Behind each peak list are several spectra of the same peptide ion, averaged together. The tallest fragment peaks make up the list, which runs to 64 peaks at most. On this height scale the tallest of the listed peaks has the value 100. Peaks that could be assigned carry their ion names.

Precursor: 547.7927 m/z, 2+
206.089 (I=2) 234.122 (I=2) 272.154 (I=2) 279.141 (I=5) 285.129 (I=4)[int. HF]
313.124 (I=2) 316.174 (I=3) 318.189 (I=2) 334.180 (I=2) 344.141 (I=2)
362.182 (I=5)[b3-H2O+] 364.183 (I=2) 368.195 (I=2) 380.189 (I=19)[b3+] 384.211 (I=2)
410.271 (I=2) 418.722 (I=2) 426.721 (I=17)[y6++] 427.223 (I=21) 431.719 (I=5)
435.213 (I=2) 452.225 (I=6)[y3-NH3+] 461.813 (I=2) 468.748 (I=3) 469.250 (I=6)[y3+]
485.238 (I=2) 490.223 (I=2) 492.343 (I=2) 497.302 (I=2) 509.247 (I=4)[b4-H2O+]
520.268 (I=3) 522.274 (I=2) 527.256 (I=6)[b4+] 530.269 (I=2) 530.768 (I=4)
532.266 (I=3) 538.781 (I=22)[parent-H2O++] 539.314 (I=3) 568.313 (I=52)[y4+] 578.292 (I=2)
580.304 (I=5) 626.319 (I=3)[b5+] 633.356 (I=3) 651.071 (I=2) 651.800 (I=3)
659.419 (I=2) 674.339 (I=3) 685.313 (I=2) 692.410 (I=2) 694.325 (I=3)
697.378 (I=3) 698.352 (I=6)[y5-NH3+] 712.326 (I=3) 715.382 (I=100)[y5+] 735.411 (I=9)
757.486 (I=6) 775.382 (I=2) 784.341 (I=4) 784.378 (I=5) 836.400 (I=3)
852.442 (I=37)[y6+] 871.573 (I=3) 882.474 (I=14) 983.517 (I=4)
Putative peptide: ELHFVFFR, 0.98
Mods: none
Chemical formula: C55H75N13O11
Theoretical neutral mass: 1093.5709 Da
Share of listed intensity explained: 63%
Backbone bonds with an ion: 4 of 7

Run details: Sample organism: Zea mays. MS2 fragmentation method: CID.